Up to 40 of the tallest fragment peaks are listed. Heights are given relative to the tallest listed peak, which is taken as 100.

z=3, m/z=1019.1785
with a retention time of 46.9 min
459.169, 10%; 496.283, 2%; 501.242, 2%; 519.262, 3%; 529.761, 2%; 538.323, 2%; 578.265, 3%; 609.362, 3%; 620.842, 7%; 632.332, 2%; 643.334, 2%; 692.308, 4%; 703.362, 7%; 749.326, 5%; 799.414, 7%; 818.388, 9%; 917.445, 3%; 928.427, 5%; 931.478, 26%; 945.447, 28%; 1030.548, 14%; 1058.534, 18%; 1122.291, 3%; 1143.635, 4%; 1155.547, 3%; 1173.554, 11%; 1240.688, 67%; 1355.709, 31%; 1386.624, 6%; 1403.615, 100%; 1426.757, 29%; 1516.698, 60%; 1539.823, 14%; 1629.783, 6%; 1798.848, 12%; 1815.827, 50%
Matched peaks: b10 2+ = 529.761, internal-PLVID = 538.323, b5 = 578.265, internal-PLVIDA = 609.362, y11 2+ = 620.842, y5 = 632.332, b6 = 692.308, y6 = 703.362, b7 = 749.326, y7 = 818.388, b9-NH3 = 928.427, y8 = 931.478, b9 = 945.447, y9 = 1030.548, b10 = 1058.534, y10 = 1143.635, b11-H2O = 1155.547, b11 = 1173.554, y11 = 1240.688, y12 = 1355.709, b13 = 1403.615, y13 = 1426.757, b14 = 1516.698, y14 = 1539.823, b15 = 1629.783, b17-NH3 = 1798.848, b17 = 1815.827
Peptide: [Gln->pyro-Glu]-QEVHTNGPVLDDDILADPLVIDAIENEK
Confidence: 50%
Alternative assignments: [Gln->pyro-Glu]-QEVHTNGPVLDDDIIADPLVIDAIENEK, 50%
Neutral mass: 3054.514 Da

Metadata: In terms of species, the sample is from Arabidopsis thaliana. Recorded for this sample: strain: Col-0; time: 2.5 weeks growth; medium: soil, 16 hour photoperiod. The proteins had been digested by trypsin. The instrument in this experiment was Q Exactive.